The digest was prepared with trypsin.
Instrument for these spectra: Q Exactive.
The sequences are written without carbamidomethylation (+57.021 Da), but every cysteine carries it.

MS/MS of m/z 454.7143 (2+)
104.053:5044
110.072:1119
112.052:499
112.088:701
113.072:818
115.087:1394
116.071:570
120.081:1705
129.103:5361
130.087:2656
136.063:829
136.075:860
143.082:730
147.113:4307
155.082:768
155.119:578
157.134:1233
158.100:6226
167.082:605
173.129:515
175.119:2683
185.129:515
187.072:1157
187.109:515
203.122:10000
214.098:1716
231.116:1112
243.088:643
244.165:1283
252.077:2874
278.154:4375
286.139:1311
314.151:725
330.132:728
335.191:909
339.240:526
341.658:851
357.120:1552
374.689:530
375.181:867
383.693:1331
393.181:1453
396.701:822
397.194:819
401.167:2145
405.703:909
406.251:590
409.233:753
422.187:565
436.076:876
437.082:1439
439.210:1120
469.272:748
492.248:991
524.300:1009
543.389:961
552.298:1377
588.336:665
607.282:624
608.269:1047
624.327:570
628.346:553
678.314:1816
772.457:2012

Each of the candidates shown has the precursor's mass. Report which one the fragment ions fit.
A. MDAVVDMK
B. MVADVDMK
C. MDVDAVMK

MVADVDMK, labeled B.

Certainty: 99%
Marked peaks: immonium M at 104.053; y1-H2O at 129.103; y1-NH3 at 130.087; y1 at 147.113; a2 at 203.122; b2 at 231.116; y2 at 278.154; int. VAD at 286.139; int. DVD at 330.132; y3 at 393.181; int. ADVD at 401.167; y4 at 492.248; y5 at 607.282; y6 at 678.314